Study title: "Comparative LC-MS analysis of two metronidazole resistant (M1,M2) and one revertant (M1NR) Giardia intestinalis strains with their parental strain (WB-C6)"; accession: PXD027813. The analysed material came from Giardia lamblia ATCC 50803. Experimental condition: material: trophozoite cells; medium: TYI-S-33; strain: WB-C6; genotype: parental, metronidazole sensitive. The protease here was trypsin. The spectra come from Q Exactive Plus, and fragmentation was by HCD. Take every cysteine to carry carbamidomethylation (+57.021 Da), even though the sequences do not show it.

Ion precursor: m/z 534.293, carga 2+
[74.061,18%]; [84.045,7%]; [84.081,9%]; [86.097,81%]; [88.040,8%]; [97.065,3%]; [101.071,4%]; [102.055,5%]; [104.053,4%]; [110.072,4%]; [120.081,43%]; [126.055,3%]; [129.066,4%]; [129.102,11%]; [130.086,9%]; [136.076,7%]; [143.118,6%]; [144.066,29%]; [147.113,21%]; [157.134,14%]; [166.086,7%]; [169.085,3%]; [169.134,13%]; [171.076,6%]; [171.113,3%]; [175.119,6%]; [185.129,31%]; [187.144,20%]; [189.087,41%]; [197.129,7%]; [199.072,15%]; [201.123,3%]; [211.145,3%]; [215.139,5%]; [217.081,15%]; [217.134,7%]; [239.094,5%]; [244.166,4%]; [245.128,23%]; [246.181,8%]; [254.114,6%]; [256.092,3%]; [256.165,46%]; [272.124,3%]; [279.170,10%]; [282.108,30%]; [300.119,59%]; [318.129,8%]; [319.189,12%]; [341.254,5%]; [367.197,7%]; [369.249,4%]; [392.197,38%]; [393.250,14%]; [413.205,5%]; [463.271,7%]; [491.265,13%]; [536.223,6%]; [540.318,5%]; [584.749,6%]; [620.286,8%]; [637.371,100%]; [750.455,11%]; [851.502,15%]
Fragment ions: 147.113 y1, 246.181 y2, 393.250 y3, 540.318 y4, 637.371 y5, 319.189 y5 2+, 750.455 y6, 851.502 y7, 217.081 b2, 318.129 b3, 129.102 y1-H2O, 130.086 y1-NH3, 199.072 b2-H2O, 300.119 b3-H2O, 413.205 b4-H2O, 88.040 a1, 189.087 a2, 187.144 internal-TI-CO, 197.129 internal-TI-H2O, 211.145 internal-IP, 215.139 internal-TI, 217.134 internal-PF-CO, 245.128 internal-PF, 392.197 internal-PFF, 491.265 internal-PFFV, 74.061 immonium T, 84.081 immonium K-NH3, 86.097 immonium L/I, 120.081 immonium F
Top candidate: DTTIPFFVK, probability 0.99
Modifications: none | Theoretical neutral mass: 1066.5699 Da | Intensity explained: 67% | Protein's organism: Giardia intestinalis